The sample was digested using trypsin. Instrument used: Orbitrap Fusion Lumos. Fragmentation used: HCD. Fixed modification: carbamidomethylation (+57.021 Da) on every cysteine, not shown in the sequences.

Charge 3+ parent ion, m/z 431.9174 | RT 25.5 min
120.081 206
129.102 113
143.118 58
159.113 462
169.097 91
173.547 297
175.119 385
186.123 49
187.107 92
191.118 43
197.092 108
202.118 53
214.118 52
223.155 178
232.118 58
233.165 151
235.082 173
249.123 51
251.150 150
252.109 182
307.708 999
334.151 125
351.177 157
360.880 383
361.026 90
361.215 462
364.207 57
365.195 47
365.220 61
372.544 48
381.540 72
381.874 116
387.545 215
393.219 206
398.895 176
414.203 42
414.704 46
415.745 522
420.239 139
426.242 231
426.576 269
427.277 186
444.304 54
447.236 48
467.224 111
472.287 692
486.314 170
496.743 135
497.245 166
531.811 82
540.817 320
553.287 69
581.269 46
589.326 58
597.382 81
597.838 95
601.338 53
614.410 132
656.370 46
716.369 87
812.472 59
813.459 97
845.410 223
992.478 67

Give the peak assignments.
175.119 is y1 +R, 444.304 is y3 +IR, 614.410 is y5 +GI, 307.708 is y5 2+, 365.220 is y6 2+ +D, 415.745 is y7 2+ +T, 472.287 is y8 2+ +L, 540.817 is y9 2+ +H, 360.880 is y9 3+, 597.838 is y10 2+ +N, 398.895 is y10 3+, 214.118 is b2 +VN, 351.177 is b3 +H, 427.277 is y3-NH3, 597.382 is y5-NH3, 812.472 is y7-H2O, 813.459 is y7-NH3, 531.811 is y9-H2O 2+, 589.326 is y10-NH3 2+, 197.092 is b2-NH3, 334.151 is b3-NH3, 447.236 is b4-NH3, 186.123 is a2, 426.242 is prec-NH3 3+, 223.155 is internal HL-CO, 251.150 is internal HL, 252.109 is internal NH, 365.195 is internal NHL, 467.224 is internal HLTD, 361.215 is y9 3+ M+1, 426.576 is prec-NH3 3+ M+1

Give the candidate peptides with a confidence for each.
  VNHLTDGIIRR	confident, 99%